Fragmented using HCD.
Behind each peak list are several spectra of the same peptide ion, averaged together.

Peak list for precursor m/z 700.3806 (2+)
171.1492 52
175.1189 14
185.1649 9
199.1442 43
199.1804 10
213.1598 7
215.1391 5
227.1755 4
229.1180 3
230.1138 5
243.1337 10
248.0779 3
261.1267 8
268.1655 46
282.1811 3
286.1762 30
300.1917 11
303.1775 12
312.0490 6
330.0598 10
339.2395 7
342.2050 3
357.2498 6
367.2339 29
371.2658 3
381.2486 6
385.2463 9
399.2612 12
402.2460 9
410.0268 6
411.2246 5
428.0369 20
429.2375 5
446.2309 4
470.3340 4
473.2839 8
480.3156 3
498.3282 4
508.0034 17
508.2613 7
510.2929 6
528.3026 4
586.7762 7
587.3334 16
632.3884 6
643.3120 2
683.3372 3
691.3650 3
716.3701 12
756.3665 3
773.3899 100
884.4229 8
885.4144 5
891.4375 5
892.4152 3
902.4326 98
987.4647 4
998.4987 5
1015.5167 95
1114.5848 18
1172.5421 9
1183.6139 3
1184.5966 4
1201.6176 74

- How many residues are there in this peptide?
  A total of 13 residues.

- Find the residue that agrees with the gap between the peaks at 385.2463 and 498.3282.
  The two peaks differ by 113.0819; this matches leucine or isoleucine (L/I), residue mass 113.0841.

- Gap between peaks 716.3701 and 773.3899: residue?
  The two peaks differ by 57.0198; this matches glycine (G), residue mass 57.0215.

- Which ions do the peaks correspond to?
  y_1 +R at 175.12, y_2 +Q at 303.18, y_3 +V at 402.25, y_4 +A at 473.28, y_6 +EN at 716.37, y_7 +G at 773.39, y_8 +E at 902.43, y_9 +L at 1015.52, y_9^2+ at 508.26, y_10 +V at 1114.58, y_11 +S at 1201.62, b_2 +VV at 199.14, b_3 +S at 286.18, b_4 +V at 385.25, b_5 +L at 498.33, y_7-NH3 at 756.37, y_8-H2O at 884.42, y_8-NH3 at 885.41, y_11-H2O at 1183.61, y_11-NH3 at 1184.60, b_3-H2O at 268.17, b_4-H2O at 367.23, b_5-H2O at 480.32, a_2 at 171.15, a_4 at 357.25, a_5 at 470.33, VL-CO internal at 185.16, VL internal at 213.16, LE-CO internal at 215.14, LE internal at 243.13, SVL-H2O internal at 282.18, SVL internal at 300.19, VLE internal at 342.21, VSVL internal at 399.26, SVLE internal at 429.24

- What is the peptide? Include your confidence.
  VVSVLEGENAVQR - very strong, 99%